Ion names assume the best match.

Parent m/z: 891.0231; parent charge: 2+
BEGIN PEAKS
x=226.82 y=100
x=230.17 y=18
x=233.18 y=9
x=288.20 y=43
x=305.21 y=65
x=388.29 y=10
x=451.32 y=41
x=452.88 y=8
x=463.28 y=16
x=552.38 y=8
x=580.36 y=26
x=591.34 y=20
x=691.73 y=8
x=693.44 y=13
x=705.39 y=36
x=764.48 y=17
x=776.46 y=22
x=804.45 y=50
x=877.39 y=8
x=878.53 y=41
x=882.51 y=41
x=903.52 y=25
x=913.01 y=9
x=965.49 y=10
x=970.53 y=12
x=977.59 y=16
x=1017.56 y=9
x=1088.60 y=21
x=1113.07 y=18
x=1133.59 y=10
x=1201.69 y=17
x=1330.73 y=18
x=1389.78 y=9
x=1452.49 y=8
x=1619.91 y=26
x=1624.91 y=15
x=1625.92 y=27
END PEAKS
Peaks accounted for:
ion	m/z
y1+	451.32
y2+	580.36
y3+	693.44
y4+	764.48
y5+	878.53
y6+	977.59
b2+	463.28
b3+	591.34
b4+	705.39
b5+	804.45
b6+	903.52
b7+	1017.56
b8+	1088.60
b9+	1201.69
b10+	1330.73
a5+	776.46
parent-NH3++	882.51
whole tag	305.21
Call: [TMTpro]-SAQNVVNALEK[TMTpro] - 99%
Elemental formula: C65[13C]14H135N17[15N]4O24; Bonds covered: 9 of 10; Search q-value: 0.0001; Order taken from the database: S1-A2

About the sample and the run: The protein sample was treated with trypsin for digestion. Source instrument: Orbitrap Fusion Lumos.